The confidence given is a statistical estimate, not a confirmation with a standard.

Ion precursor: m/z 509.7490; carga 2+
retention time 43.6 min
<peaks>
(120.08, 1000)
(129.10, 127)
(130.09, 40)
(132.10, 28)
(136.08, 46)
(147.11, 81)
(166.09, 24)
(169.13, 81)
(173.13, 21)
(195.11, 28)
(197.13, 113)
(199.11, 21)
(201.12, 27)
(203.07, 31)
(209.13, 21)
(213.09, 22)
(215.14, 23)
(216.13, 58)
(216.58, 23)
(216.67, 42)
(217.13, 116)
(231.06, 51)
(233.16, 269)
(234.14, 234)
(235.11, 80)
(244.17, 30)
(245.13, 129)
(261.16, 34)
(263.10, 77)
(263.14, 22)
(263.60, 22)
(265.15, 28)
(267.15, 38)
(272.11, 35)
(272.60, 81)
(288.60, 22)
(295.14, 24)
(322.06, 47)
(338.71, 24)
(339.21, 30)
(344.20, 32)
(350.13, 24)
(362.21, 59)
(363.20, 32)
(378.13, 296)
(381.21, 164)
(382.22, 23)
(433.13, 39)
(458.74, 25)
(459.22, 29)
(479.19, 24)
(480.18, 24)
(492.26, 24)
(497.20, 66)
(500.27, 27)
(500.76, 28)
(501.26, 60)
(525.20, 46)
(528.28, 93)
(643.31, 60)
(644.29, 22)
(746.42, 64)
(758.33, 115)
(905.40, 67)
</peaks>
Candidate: LFDDFFSK, probability 0.99
Molecular formula: C50H67N9O14; Calculated mass: 1017.4807 Da; Share of listed intensity explained: 65%; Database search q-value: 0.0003; Measured neutral mass: 1017.483 Da; Residues whose order the peaks leave open: none
Assigned peaks:
- 120.08: immonium F
- 129.10: y1-H2O
- 130.09: y1-NH3
- 147.11: y1
- 216.13: y2-H2O
- 231.06: DD internal
- 233.16: a2
- 234.14: y2
- 235.11: FS internal
- 261.16: b2
- 263.10: FD internal
- 267.15: FF-CO internal
- 295.14: FF internal
- 363.20: y3-H2O
- 378.13: FDD internal
- 381.21: y3
- 497.20: DFFS internal
- 525.20: FDDF internal
- 528.28: y4
- 643.31: y5
- 758.33: y6
- 905.40: y7

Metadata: Sample details: organism: Alternaria alternata; material: resting conidia. Digestion: trypsin. Instrument = Q Exactive.